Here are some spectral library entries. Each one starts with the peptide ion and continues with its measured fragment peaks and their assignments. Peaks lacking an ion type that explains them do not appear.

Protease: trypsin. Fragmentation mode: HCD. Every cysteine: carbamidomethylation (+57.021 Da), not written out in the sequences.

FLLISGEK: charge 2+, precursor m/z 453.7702
102.0554 3 imm(E)
120.0810 100 imm(F)
129.1023 11 y(1)-H2O
130.0867 7 y(1)-NH3
147.1131 15 y(1)
173.1296 2 internal IS-CO
199.1807 8 internal LL-CO
201.1239 3 internal IS
227.1762 6 internal LL
233.1653 68 a(2)
258.1457 4 y(2)-H2O
261.1606 23 b(2)
274.1045 4 internal SGE
276.1584 2 y(2)
333.1777 9 y(3)
374.2444 3 b(3)
387.1881 5 internal ISGE
402.1992 2 y(4)-H2O
420.2100 33 y(4)
515.2858 2 y(5)-H2O
533.2950 22 y(5)
628.3721 2 y(6)-H2O
646.3790 64 y(6)
759.4633 12 y(7)
Conf.: firm, 99%

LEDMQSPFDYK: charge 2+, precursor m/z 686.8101
147.1131 10 y(1)
215.1395 100 a(2)
243.1344 11 b(2)
310.1766 11 y(2)
358.1620 17 b(3)
425.2062 6 y(3)
669.3248 19 y(5)
756.3574 14 y(6)
867.3976 5 y(7)-NH3
1130.4930 11 y(9)
1259.5240 6 y(10)
Conf.: firm, 99%

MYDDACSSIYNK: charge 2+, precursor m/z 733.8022
261.1567 21 y(2)
267.1164 100 a(2)
295.1111 10 b(2)
394.1279 15 internal YDD
424.2192 25 y(3)
525.1675 7 b(4)
537.3044 8 y(4)
624.3373 8 y(5)
711.3664 15 y(6)
871.4052 23 y(7)
942.4354 16 y(8)
1057.4697 16 y(9)
1172.4994 43 y(10)
Conf.: firm, 99%